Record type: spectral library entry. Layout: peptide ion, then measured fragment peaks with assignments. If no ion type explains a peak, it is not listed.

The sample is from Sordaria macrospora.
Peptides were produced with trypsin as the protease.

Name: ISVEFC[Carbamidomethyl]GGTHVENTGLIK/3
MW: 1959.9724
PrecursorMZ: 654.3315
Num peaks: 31
147.113 53 y1
159.113 52 int SV-CO
173.128 66 a2
183.113 18 b2-H2O
187.107 36 int SV
201.123 100 b2
229.117 42 int VE
260.196 48 y2
282.180 43 b3-H2O
308.106 12 int FC[Carbamidomethyl]
316.150 30 int SVE
373.279 6 y3
429.235 7 b4
430.302 13 y4
531.346 8 y5
613.331 16 y12 2+
645.389 18 y6
766.878 42 y14 2+
774.435 67 y7
822.394 9 y15-H2O 2+
822.900 55 y15-NH3 2+
831.402 31 y15 2+
872.429 7 y16-NH3 2+
873.509 39 y8
880.938 11 y16 2+
915.938 9 y17-NH3 2+
1010.554 47 y9
1111.598 13 y10
1168.618 9 y11
1225.660 58 y12
1385.686 77 y13
Estimated confidence: 0.99

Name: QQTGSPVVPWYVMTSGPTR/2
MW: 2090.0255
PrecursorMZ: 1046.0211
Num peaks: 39
169.134 6 int PV-CO
197.128 5 int PV
228.099 2 int TGS-H2O
239.114 5 b2-H2O
240.097 6 b2-NH3
246.109 1 int TGS
257.125 6 b2
296.198 5 int PVV
340.164 1 b3-H2O
341.143 4 b3-NH3
358.174 2 b3
397.185 2 b4-H2O
398.170 2 b4-NH3
430.243 2 y4
484.214 6 b5-H2O
485.200 9 b5-NH3
502.226 5 b5
517.276 2 y5
618.324 3 y6
680.339 3 b7-H2O
681.326 7 b7-NH3
698.344 1 b7
749.365 7 y7
779.401 8 b8-H2O
797.417 3 b8
848.430 6 y8
1011.491 5 y9
1037.515 27 p-NH3 2+
1197.568 2 y10
1276.600 1 y11-H2O
1294.624 100 y11
1393.699 16 y12
1492.768 2 y13
1589.816 27 y14
1590.819 39 y14 13C
1676.849 3 y15
1677.852 4 y15 13C
1733.844 1 y16
1834.913 22 y17
Estimated confidence: 0.99

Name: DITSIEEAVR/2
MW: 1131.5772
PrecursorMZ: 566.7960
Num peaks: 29
84.045 2 immonium E-H2O
86.097 20 immonium L/I
88.040 2 a1
161.092 5 int TS-CO
171.077 4 int TS-H2O
175.119 10 y1
189.087 5 int TS
201.123 100 a2
215.139 2 int IT
229.118 30 b2
243.134 2 int IE
274.187 2 y2
312.154 6 b3-H2O
328.196 2 y3-NH3
330.127 1 int EEA
330.165 7 b3
345.224 7 y3
358.701 1 y6 2+
399.187 7 b4-H2O
417.196 2 b4
474.267 17 y4
512.270 1 b5-H2O
585.296 3 y5-H2O
603.310 51 y5
716.394 29 y6
785.408 2 y7-H2O
803.426 46 y7
886.458 4 y8-H2O
904.472 71 y8
Estimated confidence: 0.99

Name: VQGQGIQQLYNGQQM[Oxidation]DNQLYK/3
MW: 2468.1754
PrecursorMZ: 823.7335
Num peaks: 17
211.108 21 b2-NH3
228.134 57 b2
310.176 100 y2
423.259 37 y3
583.322 30 b6
665.369 34 y5
711.375 21 b7
780.394 62 y6
839.440 44 b8
863.422 33 y7-CH4SO
927.425 69 y7
952.520 32 b9
991.486 24 y16-H2O 2+
1038.455 35 y8-NH3
1055.489 43 y8
1240.555 42 y10
1354.631 32 y11
Estimated confidence: 0.99

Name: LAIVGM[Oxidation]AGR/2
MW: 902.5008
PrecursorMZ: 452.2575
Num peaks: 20
72.081 8 immonium V
86.097 100 immonium L/I
157.134 19 a2
175.119 4 y1
185.128 27 b2
185.165 12 int IV-CO
213.160 5 int IV
298.213 9 b3
303.178 2 y3
303.655 2 y6 2+
360.197 1 y7 2+
443.236 20 y5-CH4SO
450.212 2 y4
507.234 34 y5
542.305 20 y6-CH4SO
606.303 25 y6
655.386 12 y7-CH4SO
719.386 8 y7
726.430 4 y8-CH4SO
790.427 4 y8
Estimated confidence: 0.99

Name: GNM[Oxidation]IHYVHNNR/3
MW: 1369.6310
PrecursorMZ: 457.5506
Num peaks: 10
110.070 100 immonium H
155.047 14 b2-NH3
172.071 33 b2
270.636 27 y4 2+
401.698 20 y6 2+
403.204 58 y3
470.234 36 y7 2+
540.266 39 y4
639.331 34 y5
802.403 81 y6
Estimated confidence: 0.99